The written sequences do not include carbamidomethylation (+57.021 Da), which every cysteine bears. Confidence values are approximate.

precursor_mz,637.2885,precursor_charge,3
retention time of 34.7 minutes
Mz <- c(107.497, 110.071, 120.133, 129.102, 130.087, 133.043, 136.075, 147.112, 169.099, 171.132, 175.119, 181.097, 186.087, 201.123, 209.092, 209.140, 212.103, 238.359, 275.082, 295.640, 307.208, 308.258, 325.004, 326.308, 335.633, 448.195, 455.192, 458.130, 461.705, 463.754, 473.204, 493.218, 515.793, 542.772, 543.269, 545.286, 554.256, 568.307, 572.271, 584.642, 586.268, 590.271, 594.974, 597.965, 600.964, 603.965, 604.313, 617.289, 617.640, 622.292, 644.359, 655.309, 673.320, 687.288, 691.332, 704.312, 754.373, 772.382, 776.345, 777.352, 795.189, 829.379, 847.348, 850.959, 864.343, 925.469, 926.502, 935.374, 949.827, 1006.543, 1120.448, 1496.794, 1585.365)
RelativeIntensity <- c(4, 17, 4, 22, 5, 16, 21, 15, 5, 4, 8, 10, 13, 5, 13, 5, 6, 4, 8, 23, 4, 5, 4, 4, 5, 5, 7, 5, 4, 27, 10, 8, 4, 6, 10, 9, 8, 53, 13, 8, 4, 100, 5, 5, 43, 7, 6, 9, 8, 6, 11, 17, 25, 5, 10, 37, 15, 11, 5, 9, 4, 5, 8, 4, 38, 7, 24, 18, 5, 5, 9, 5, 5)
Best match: (+42.01)-SPYTVTVGQACNPSACR
Certainty: near certain
Monoisotopic mass: 1908.8458 Da | Precursor error: -1.1 ppm | Intensity explained: 41% | Observed mass: 1908.844 Da | Order not shown by the fragments: S1-V5, G8-Q9, S14-C16
Annotation: 590.271 -> b5; 864.343 -> y7; 704.312 -> y6; 673.320 -> b6-H2O; 295.640 -> y5(2+); 136.075 -> imm Y; 935.374 -> y8; 133.043 -> imm C(cam); 572.271 -> b5-H2O; 209.092 -> b2-H2O; 772.382 -> b7-H2O; 473.204 -> b4-H2O; 691.332 -> b6; 1120.448 -> y10; 493.218 -> y4; 175.119 -> y1; 687.288 -> y6-NH3

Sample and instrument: The specimen is from Homo sapiens. The protein sample was treated with trypsin for digestion. Fragmentation type: HCD.